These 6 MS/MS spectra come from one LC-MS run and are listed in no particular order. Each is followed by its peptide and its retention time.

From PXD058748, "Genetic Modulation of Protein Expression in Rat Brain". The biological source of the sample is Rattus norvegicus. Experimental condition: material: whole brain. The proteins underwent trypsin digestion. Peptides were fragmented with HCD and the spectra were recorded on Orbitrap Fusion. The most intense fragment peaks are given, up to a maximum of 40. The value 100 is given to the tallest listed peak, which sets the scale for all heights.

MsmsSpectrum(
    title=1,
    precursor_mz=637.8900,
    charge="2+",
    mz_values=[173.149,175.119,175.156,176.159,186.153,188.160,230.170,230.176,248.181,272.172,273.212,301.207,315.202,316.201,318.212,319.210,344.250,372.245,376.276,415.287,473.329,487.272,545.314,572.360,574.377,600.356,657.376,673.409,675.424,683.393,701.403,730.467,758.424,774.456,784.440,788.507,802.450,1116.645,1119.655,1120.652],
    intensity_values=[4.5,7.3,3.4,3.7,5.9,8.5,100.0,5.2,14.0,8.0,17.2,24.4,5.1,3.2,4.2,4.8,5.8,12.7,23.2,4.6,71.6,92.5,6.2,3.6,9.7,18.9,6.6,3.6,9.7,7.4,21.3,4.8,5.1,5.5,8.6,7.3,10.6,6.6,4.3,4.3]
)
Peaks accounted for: 230.170 = cleaved tag; 273.212 = a1; 301.207 = b1; 344.250 = a2; 372.245 = b2; 376.276 = y1; 473.329 = y2; 487.272 = b3; 572.360 = a4; 574.377 = y3; 600.356 = b4; 673.409 = a5; 675.424 = y4; 683.393 = b5-H2O; 701.403 = b5; 774.456 = a6; 784.440 = b6-H2O; 788.507 = y5; 802.450 = b6
Assignment: [+229.1629]-AADITTPK[+229.1629] [confident]
Retention time: 21.3 min

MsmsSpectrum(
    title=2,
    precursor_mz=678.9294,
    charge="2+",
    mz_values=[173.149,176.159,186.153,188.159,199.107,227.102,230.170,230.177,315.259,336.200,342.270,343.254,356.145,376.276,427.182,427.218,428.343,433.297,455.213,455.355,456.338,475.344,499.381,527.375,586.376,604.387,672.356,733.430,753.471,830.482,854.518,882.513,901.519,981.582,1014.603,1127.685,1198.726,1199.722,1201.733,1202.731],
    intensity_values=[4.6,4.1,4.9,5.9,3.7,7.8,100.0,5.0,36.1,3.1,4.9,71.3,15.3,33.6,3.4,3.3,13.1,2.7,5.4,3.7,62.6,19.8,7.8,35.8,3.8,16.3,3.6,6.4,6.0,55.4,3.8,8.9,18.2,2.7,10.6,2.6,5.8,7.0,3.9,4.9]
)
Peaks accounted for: 199.107 = internal PE-CO; 227.102 = internal PE; 230.170 = cleaved tag; 315.259 = a1; 343.254 = b1; 356.145 = internal PEE; 376.276 = y1; 427.182 = internal APEE; 428.343 = a2; 455.213 = internal PEEV; 456.338 = b2; 475.344 = y2; 499.381 = a3; 527.375 = b3; 586.376 = y3-H2O; 604.387 = y3; 733.430 = y4; 753.471 = b5; 830.482 = y5; 854.518 = a6; 882.513 = b6; 901.519 = y6; 981.582 = b7; 1014.603 = y7
Assignment: [+229.1629]-LLAPEEVK[+229.1629] [confident]
Retention time: 34.1 min

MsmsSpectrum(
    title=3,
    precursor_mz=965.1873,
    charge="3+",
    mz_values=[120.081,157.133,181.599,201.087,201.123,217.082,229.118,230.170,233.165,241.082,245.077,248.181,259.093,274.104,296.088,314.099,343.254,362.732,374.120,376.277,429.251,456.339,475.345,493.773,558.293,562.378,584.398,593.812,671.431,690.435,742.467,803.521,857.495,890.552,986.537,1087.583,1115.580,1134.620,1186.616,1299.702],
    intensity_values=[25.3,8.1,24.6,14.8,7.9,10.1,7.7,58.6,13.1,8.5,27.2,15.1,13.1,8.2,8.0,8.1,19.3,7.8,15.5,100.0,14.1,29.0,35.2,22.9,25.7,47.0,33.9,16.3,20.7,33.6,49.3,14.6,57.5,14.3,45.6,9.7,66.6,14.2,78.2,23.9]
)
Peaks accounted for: 120.081 = imm F; 201.087 = internal EA; 201.123 = internal SL; 217.082 = internal ES; 229.118 = internal LD; 230.170 = cleaved tag; 241.082 = internal EE-H2O; 245.077 = internal DE; 259.093 = internal EE; 274.104 = internal SAD; 343.254 = b1; 374.120 = internal DEE; 376.277 = y1; 456.339 = b2; 475.345 = y2; 562.378 = y3; 584.398 = b3; 671.431 = b4; 690.435 = y4; 742.467 = b5; 803.521 = y5; 857.495 = b6; 890.552 = y6; 986.537 = b7; 1087.583 = a8; 1115.580 = b8; 1134.620 = y8; 1186.616 = b9; 1299.702 = b10
Assignment: [+229.1629]-LLQSADEEAIAEFLDESLQSVK[+229.1629] [confident]
Retention time: 65.5 min

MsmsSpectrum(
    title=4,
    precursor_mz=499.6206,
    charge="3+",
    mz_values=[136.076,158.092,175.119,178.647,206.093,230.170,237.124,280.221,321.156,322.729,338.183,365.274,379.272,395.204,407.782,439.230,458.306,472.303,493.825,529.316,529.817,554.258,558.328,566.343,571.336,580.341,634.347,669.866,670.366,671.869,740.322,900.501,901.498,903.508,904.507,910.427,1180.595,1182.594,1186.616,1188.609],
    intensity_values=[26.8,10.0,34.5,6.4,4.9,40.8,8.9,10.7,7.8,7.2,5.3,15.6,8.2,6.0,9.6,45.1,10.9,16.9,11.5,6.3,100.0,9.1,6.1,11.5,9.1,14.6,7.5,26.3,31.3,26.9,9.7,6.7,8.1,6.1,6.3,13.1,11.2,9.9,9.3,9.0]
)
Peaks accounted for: 136.076 = imm Y; 158.092 = y1-NH3; 175.119 = y1; 230.170 = cleaved tag; 321.156 = y2-NH3; 322.729 = b2++; 338.183 = y2; 379.272 = b3++; 407.782 = b4++; 439.230 = y3; 472.303 = b5++; 529.817 = b6++; 554.258 = y4; 571.336 = b7-H2O++; 580.341 = b7++; 740.322 = y6; 910.427 = y8
Assignment: [+229.1629]-K[+229.1629]GLGEDTYR [confident]
Retention time: 17.4 min

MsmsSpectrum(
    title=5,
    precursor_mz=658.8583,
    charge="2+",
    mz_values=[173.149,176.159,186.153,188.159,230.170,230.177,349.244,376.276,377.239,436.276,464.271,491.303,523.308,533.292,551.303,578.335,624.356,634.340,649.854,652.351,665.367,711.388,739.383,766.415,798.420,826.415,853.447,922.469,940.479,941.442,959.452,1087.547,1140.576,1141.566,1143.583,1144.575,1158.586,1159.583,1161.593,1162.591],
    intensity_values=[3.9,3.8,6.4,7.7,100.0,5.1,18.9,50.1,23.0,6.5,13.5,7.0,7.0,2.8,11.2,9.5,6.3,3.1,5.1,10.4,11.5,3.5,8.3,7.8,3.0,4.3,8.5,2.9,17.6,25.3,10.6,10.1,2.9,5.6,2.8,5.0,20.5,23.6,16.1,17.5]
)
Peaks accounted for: 230.170 = cleaved tag; 349.244 = a1; 376.276 = y1; 377.239 = b1; 436.276 = a2; 464.271 = b2; 491.303 = y2; 523.308 = a3; 533.292 = b3-H2O; 551.303 = b3; 578.335 = y3; 624.356 = a4; 634.340 = b4-H2O; 649.854 = p-H2O++; 652.351 = b4; 665.367 = y4; 711.388 = a5; 739.383 = b5; 766.415 = y5; 798.420 = a6; 826.415 = b6; 853.447 = y6; 922.469 = y7-H2O; 940.479 = y7; 941.442 = b7
Assignment: [+229.1629]-FSSTSSDK[+229.1629] [confident]
Retention time: 17.8 min

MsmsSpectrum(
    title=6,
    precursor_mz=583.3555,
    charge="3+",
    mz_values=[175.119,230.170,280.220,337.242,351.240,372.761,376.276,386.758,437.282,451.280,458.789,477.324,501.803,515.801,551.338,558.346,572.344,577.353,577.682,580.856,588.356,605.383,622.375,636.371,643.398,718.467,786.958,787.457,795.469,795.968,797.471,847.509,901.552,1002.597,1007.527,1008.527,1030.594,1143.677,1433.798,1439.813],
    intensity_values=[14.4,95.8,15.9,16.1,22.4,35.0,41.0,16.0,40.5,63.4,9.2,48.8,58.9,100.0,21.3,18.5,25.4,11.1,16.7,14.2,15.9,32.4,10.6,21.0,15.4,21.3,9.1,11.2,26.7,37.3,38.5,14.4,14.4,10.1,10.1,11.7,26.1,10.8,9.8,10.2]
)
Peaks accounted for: 230.170 = cleaved tag; 351.240 = b2++; 376.276 = y1; 386.758 = b3++; 451.280 = b4++; 477.324 = y2; 515.801 = b5++; 572.344 = b6++; 577.353 = p-H2O+++; 577.682 = p-NH3+++; 588.356 = y3-NH3; 605.383 = y3; 636.371 = b7++; 718.467 = y4; 847.509 = y5; 901.552 = b4; 1002.597 = a5; 1030.594 = b5; 1143.677 = b6
Assignment: [+229.1629]-K[+229.1629]NAEELQTK[+229.1629] [confident]
Retention time: 17.7 min